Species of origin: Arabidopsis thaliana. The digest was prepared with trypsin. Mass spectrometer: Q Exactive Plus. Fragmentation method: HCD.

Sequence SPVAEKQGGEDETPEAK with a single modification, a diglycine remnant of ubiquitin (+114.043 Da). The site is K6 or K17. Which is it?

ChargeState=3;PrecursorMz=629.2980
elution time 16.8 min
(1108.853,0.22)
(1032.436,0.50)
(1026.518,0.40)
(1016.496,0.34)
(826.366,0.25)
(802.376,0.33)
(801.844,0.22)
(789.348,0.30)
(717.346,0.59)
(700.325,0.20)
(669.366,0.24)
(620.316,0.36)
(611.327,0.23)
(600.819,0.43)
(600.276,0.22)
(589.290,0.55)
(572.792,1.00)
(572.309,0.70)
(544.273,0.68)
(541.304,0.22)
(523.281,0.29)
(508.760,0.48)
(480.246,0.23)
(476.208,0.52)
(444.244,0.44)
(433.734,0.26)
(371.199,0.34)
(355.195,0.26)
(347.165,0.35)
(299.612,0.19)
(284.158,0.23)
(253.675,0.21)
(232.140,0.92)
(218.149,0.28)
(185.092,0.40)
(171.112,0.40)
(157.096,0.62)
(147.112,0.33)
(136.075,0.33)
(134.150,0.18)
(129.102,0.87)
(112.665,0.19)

The modified site is K6, giving SPVAEK[+114.0429]QGGEDETPEAK. Agreement with y1 at 147.112, y4 at 444.244 and y7 at 789.348 is found for K6 but not for K17.

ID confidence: confident, 99%
What each peak is: y1 at 147.11, y2 at 218.15, y4 at 444.24, y7 at 789.35, y10 at 1032.44, b2 at 185.09, b3 at 284.16, b4 at 355.20, y1-H2O at 129.10, b15-NH3²⁺ at 826.37, a2 at 157.10